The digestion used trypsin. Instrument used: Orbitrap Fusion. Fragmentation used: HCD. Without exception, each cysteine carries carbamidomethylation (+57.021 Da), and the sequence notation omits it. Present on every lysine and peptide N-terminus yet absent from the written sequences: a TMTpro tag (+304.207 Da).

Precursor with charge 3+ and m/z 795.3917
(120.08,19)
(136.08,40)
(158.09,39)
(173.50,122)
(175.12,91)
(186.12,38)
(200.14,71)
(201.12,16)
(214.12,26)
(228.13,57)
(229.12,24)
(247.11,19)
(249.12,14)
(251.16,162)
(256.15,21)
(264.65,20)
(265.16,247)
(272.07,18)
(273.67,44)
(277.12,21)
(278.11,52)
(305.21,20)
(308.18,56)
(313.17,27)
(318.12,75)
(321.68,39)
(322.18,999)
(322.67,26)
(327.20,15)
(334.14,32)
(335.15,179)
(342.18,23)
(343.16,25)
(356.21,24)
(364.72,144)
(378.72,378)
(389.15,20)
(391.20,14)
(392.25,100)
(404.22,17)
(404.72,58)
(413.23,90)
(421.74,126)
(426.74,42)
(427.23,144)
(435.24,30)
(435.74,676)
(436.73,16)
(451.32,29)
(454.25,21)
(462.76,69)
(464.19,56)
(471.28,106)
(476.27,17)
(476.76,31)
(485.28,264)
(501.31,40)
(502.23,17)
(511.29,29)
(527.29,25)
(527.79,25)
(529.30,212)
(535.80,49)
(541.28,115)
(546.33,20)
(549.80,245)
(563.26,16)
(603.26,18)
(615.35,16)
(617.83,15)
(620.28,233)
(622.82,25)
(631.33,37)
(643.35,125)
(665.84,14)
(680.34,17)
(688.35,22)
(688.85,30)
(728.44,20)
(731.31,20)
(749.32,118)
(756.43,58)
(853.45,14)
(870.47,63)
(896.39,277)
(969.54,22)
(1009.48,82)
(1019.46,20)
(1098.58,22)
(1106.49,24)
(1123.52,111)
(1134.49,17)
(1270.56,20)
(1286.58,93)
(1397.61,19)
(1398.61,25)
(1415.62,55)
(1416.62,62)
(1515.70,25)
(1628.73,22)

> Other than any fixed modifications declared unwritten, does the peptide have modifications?
No, none to report.

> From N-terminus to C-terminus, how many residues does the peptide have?
17 residues long.

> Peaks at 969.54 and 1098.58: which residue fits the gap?
Observed difference: 129.04. Matching residue: glutamate (E). Residue mass: 129.04.

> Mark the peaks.
120.08 immonium F, 136.08 immonium Y, 158.09 y_1-NH3, 175.12 y_1, 186.12 int NV-CO, 200.14 int NL-CO, 201.12 int VE-CO, 214.12 int NV, 228.13 int NL, 229.12 int VE, 249.12 int FE-CO, 256.15 b_2-H2O^2+, 265.16 b_2^2+, 277.12 int FE, 278.11 int YN, 305.21 whole tag, 313.17 b_3-H2O^2+, 318.12 y_2-NH3, 322.18 b_3^2+, 327.20 int LNV, 334.14 int FEG, 335.15 y_2, 342.18 int NLN, 343.16 int NVE, 378.72 b_4^2+, 391.20 int YNI, 392.25 b_1, 426.74 b_5-H2O^2+, 427.23 b_5-NH3^2+, 435.74 b_5^2+, 464.19 y_3, 476.27 b_6-H2O^2+, 476.76 b_6-NH3^2+, 485.28 b_6^2+, 501.31 a_2, 511.29 b_2-H2O, 529.30 b_2, 541.28 b_7-NH3^2+, 549.80 b_7^2+, 563.26 y_4, 603.26 y_5-NH3, 615.35 a_3, 620.28 y_5, 622.82 b_8-NH3^2+, 631.33 b_8^2+, 643.35 b_3, 688.35 b_9^2+, 688.85 b_9^2+ M+1, 728.44 a_4, 731.31 y_6-H2O, 749.32 y_6, 756.43 b_4, 853.45 b_5-NH3, 870.47 b_5, 896.39 y_7, 969.54 b_6, 1009.48 y_8, 1098.58 b_7, 1106.49 y_9-NH3, 1123.52 y_9, 1286.58 y_10, 1397.61 y_11-H2O, 1398.61 y_11-NH3, 1415.62 y_11, 1416.62 y_11 M+1, 1628.73 y_13

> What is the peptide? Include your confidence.
SHNLNVEYNIFEGVECR (firm)

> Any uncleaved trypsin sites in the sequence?
No site was missed.

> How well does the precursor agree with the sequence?
The theoretical value, m/z 795.3923, yields a relative error of -0.8 ppm.

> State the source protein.
Dihydropyrimidinase-related protein 4 (Dpysl4, Q62951), residues 416 to 432.

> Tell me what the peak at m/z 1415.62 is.
The ion at m/z 1415.62 is y_11, corresponding to the last 11 residues (EYNIFEGVECR), charge 1+.